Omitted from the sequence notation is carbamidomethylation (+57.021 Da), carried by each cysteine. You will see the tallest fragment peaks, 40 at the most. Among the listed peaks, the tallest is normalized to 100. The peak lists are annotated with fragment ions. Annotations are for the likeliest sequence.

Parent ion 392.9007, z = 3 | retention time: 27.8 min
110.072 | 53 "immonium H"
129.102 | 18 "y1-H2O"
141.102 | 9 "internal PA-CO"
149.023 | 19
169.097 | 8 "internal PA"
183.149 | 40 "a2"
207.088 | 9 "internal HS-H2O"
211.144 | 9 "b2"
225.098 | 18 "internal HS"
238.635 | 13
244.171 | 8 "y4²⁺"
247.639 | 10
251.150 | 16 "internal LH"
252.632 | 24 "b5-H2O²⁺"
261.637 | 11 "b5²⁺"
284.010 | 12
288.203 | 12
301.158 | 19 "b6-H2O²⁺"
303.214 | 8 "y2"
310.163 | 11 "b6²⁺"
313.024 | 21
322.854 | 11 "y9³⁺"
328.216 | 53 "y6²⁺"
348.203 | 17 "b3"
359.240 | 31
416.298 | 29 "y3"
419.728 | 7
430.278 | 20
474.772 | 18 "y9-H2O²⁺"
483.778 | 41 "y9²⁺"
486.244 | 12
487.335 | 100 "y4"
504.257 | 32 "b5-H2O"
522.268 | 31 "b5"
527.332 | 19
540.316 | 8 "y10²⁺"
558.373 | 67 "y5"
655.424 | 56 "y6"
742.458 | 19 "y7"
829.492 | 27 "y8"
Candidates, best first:
1. PLHSSPAALRK (99%)
PTMs: none
Formula: C52H89N17O14
Mass error: +2.4 ppm
Organism: Homo sapiens
Precursor neutral mass: 1175.680 Da

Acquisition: The sample was prepared from Homo sapiens. Fragmented using HCD.